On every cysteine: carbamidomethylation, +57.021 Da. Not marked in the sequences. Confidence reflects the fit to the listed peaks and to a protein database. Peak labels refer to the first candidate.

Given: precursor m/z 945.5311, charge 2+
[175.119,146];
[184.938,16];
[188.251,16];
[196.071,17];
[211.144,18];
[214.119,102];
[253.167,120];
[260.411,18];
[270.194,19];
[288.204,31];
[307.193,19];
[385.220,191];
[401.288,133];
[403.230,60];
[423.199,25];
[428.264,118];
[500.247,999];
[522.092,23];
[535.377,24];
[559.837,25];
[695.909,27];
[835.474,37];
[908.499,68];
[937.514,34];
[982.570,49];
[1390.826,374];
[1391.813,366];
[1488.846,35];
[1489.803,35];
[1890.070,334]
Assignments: 175.119 y1+ | 288.204 y2+ | 401.288 y3+ | 908.499 y8+ | 1390.826 y13+ | 695.909 y13++ | 270.194 b2+ | 385.220 b3+ | 500.247 b4+ | 982.570 b9+ | 253.167 b2-NH3+ | 1890.070 prec+ | 423.199 HGDI internal
Peptide call: LRDN[Deamidated]GLLAKPTHGDIIR
Estimated confidence: 0.90
Molecular formula: C82H140N26O25; Share of listed intensity explained: 72%; Cleavages seen: 7 of 16; Species: Mus musculus; Precursor neutral mass: 1889.048 Da

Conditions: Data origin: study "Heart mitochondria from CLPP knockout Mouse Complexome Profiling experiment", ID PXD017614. Sample from Mus musculus. Sample conditions: material: heart mitochondria; extract: digitonin, BN-PAGE gel slices. Proteolytic enzyme: trypsin. Mass spectrometer: Q Exactive. The peak lists were processed by MaxQuant, which moves fragments of known charge to their 1+ m/z.